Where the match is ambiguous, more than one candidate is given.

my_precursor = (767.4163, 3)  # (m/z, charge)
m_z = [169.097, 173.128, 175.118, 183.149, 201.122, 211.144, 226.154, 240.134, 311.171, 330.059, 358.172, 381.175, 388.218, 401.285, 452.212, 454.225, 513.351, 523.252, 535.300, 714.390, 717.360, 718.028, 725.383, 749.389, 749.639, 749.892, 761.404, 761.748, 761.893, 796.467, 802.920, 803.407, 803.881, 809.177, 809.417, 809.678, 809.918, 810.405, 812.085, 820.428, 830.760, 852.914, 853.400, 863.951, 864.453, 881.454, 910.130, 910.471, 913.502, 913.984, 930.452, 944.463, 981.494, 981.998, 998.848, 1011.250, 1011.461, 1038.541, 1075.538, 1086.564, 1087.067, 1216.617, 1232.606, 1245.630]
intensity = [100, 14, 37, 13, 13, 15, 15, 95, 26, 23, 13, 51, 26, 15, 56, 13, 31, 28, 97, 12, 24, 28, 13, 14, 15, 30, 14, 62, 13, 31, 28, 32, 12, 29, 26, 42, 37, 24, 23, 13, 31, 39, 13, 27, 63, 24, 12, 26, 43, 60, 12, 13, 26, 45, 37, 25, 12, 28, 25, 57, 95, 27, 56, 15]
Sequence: KPILEDQDRNPLTYTDLIR, probable, 90%
Elemental formula: C101H166N28O33; Error: +4.3 ppm; Bonds covered: 6 of 18; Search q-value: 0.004; Source protein: Acyl-acyl carrier protein synthetase (CCNA_01807, A0A0H3C7G6); Protein's organism: Caulobacter vibrioides
Peaks accounted for: 175.118 y1, 226.154 b2, 401.285 y3, 761.404 parent-H2O+++, 802.920 y13++, 981.494 y16++, 981.998 y16++ iso1, 1086.564 y18++, 1087.067 y18++ iso1

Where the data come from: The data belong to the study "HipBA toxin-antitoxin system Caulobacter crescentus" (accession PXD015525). This one is from Caulobacter vibrioides NA1000. Sample conditions: strain: NA1000; material: cells; genotype: wild type; time: exponential phase; medium: PYE; extract: SCX fraction, IMAC phosphopeptide enrichment. Digestion enzyme: trypsin. The fragmentation method was HCD, and the measurements were made on Q Exactive.